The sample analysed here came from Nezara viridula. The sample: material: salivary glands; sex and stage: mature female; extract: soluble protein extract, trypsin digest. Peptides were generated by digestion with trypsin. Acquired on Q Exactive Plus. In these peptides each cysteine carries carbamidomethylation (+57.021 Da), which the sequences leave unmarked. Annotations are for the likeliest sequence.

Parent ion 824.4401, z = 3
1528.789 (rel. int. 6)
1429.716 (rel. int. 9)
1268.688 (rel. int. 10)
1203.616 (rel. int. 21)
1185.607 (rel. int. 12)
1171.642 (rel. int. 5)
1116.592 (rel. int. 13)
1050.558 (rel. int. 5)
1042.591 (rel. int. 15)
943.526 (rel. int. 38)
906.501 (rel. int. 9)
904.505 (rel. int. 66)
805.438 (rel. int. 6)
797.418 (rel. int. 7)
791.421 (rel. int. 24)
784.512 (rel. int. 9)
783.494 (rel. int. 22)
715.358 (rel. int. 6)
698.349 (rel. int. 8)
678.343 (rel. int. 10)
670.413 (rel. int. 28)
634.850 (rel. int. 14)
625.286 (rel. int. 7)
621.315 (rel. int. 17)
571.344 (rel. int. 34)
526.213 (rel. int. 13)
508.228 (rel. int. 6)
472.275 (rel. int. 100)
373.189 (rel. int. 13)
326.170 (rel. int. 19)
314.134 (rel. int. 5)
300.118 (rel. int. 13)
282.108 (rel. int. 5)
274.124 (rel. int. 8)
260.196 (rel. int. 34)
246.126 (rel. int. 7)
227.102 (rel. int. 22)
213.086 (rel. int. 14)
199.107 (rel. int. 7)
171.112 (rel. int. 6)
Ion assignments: 260.196 -> y_2, 472.275 -> y_4, 571.344 -> y_5, 670.413 -> y_6, 783.494 -> y_7, 943.526 -> y_8, 1042.591 -> y_9, 1171.642 -> y_10, 1268.688 -> y_11, 634.850 -> y_11++, 171.112 -> b_2, 678.343 -> b_6, 791.421 -> b_7, 904.505 -> b_8, 1116.592 -> b_10, 1203.616 -> b_11, 1429.716 -> b_13, 715.358 -> b_13++, 1528.789 -> b_14, 1185.607 -> b_11-H2O, 199.107 -> internal-PE-CO, 213.086 -> internal-PD, 227.102 -> internal-PE, 246.126 -> internal-CI-CO, 274.124 -> internal-CI, 282.108 -> internal-PDS-H2O, 300.118 -> internal-PDS, 314.134 -> internal-SPE, 326.170 -> internal-LPD, 373.189 -> internal-VCL, 526.213 -> internal-PDSPE, 621.315 -> internal-PHCIL, 625.286 -> internal-PDSPEV, 698.349 -> internal-PEVCLV
Peptide call: VALPHCILPDSPEVCLVVPDLK
Estimated probability: 99%
Other possibilities: nothing close
Modifications: only the fixed ones
Molecular formula: C111H183N27O32S2
Calculated monoisotopic mass: 2470.2964 Da
Error: +0.8 ppm
Bond coverage: 14 of 21
Organism: Nezara viridula
Measured neutral mass: 2470.298 Da